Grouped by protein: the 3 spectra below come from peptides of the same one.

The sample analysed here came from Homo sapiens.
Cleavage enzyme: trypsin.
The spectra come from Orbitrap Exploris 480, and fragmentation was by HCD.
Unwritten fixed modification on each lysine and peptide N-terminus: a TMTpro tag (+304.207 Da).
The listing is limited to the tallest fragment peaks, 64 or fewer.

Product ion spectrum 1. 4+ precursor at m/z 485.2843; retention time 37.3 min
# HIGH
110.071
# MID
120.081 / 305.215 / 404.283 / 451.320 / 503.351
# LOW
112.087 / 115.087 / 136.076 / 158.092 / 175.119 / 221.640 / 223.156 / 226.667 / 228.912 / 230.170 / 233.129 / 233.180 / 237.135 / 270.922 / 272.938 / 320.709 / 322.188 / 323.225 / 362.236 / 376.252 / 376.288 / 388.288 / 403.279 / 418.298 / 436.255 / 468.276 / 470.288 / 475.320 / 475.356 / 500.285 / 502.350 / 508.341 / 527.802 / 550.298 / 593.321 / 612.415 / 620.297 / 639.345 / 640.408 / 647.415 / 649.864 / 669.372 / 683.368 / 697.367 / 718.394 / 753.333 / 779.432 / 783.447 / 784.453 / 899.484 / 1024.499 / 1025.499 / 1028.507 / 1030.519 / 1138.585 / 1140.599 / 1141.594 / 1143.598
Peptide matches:
1) VVHIMDFQRGK (prob. 99%)
Assignments: immonium H = 110.071 | immonium R-17 = 112.087 | immonium F = 120.081 | int(VH) = 237.135 | tag ion = 305.215 | b3(2+) = 320.709 | a1 = 376.288 | b1 = 404.283 | y1 = 451.320 | y5(2+) = 470.288 | a2 = 475.356 | b6(2+) = 500.285 | b2 = 503.351 | y2 = 508.341 | y6(2+) = 527.802 | y7(2+) = 593.321 | a3 = 612.415 | b3 = 640.408 | y3-17 = 647.415 | y8(2+) = 649.864 | y9(2+) = 718.394

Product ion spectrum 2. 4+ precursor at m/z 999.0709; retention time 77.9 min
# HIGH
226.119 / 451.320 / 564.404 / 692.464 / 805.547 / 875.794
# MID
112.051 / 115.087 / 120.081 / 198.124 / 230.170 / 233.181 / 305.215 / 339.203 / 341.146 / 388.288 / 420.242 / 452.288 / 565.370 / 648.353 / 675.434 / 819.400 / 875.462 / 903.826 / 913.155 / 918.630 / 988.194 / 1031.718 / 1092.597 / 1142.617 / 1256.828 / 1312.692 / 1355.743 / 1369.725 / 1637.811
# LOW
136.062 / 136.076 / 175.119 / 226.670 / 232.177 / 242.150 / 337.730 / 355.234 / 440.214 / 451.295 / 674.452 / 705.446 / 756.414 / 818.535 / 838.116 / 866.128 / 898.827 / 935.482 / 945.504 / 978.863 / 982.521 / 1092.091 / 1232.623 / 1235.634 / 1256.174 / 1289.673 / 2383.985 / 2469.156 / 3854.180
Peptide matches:
1) DLDELSRYPEDKITPENLPQILLQLK (prob. 99%)
Assignments: immonium Y = 136.076 | int(PQ-28) = 198.124 | int(PQ) = 226.119 | int(QI) = 242.150 | tag ion = 305.215 | int(LPQ) = 339.203 | int(PEN) = 341.146 | int(QIL) = 355.234 | b1 = 420.242 | y1 = 451.320 | int(LPQI) = 452.288 | y2 = 564.404 | int(PQILL) = 565.370 | b3 = 648.353 | y3-18 = 674.452 | y3-17 = 675.434 | y3 = 692.464 | y4 = 805.547 | b11(2+) = 819.400 | b17(3+) = 875.462 | b17(3+) isotope = 875.794 | b18(3+) = 913.155 | y5 = 918.630 | b19(3+) = 945.504 | b20(3+) = 988.194 | y6 = 1031.718 | b13(2+) = 1092.091 | b13(2+) isotope = 1092.597 | b14(2+) = 1142.617 | y8 = 1256.828 | b17(2+) = 1312.692 | b11 = 1637.811

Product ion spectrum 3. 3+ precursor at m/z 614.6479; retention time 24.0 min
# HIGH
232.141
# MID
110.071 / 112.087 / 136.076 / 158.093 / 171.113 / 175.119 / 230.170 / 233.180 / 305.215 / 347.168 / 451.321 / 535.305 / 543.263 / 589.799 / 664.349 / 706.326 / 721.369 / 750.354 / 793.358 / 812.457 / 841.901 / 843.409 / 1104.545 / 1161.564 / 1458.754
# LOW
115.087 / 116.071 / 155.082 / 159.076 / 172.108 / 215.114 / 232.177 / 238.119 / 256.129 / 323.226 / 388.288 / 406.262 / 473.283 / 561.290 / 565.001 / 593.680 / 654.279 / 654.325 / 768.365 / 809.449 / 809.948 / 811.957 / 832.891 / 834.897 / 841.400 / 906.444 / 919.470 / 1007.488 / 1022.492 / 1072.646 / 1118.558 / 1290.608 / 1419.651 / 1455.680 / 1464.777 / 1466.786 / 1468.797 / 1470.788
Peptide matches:
1) TEEGPTLSYGRDGR (prob. 99%)
Assignments: immonium R-17 = 112.087 | immonium Y = 136.076 | int(GP) = 155.082 | y1-17 = 158.093 | y1 = 175.119 | y2-17 = 215.114 | y2 = 232.141 | int(GPT-18) = 238.119 | int(GPT) = 256.129 | tag ion = 305.215 | y3 = 347.168 | b1 = 406.262 | b2 = 535.305 | y5-17 = 543.263 | y10(2+) = 561.290 | y11(2+) = 589.799 | y12(2+) = 654.325 | b3 = 664.349 | y6-17 = 706.326 | b4 = 721.369 | y7-17 = 793.358 | y8-17 = 906.444 | b6 = 919.470 | y9-17 = 1007.488 | y10-17 = 1104.545 | y11-17 = 1161.564 | y12-17 = 1290.608 | y13-17 = 1419.651

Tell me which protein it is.
Matrin-3 (MATR3, P43243).

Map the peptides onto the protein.
DLDELSRYPEDKITPENLPQILLQLK (121-146), TEEGPTLSYGRDGR (150-163), VVHIMDFQRGK (399-409).

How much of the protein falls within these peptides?
51 of its 847 residues (6%).